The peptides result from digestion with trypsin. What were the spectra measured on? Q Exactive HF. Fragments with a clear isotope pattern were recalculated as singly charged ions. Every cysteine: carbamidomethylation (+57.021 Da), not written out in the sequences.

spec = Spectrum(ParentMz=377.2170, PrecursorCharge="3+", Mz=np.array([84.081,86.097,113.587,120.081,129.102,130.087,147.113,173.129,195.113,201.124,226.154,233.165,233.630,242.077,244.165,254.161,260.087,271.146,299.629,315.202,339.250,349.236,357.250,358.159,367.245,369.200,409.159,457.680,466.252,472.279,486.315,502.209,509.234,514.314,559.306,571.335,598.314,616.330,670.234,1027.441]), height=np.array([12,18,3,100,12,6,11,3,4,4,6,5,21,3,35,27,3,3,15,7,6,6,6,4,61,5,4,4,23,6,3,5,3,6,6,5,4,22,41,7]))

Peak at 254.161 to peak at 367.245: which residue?
The interval measures 113.084 and matches leucine or isoleucine (L/I), residue mass 113.084.

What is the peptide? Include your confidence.
RPLFGSDLPK
Confidence: 99%

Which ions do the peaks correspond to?
147.113,y1
244.165,y2
357.250,y3
472.279,y4
559.306,y5
616.330,y6
254.161,b2
367.245,b3
514.314,b4
571.335,b5
129.102,y1-H2O
130.087,y1-NH3
226.154,y2-H2O
598.314,y6-H2O
349.236,b3-H2O
339.250,a3
486.315,a4
242.077,GSD-H2O internal
260.087,GSD internal
84.081,imm(K-NH3)
86.097,imm(L/I)
120.081,imm(F)